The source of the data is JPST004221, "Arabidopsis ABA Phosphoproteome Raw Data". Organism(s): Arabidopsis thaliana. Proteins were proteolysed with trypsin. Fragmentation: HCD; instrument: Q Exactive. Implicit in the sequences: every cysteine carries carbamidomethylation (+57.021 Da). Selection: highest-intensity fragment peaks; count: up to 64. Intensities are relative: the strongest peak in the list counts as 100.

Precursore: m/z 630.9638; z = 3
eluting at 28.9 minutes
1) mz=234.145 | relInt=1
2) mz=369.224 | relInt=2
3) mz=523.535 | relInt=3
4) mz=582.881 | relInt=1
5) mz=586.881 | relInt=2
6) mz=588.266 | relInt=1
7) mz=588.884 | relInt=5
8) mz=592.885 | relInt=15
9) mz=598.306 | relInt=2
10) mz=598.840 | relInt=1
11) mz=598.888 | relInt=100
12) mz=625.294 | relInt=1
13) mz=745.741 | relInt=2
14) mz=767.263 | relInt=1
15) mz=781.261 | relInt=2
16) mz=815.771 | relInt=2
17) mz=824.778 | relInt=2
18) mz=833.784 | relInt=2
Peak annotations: 369.22 [y(3) +PPR], 588.27 [y(15)+++], 781.26 [y(6)-NH3], 598.31 [p-H3PO4+++], 625.29 [p-NH3+++]
Interpretation: KHTKPVSLDSDM(ox)S(ph)PPR (prob. 40%) or KHTKPVSLDS(ph)DM(ox)SPPR (prob. 10%) or KHTKPVS(ph)LDSDM(ox)SPPR (prob. 5%)
The peaks do not settle the modification site.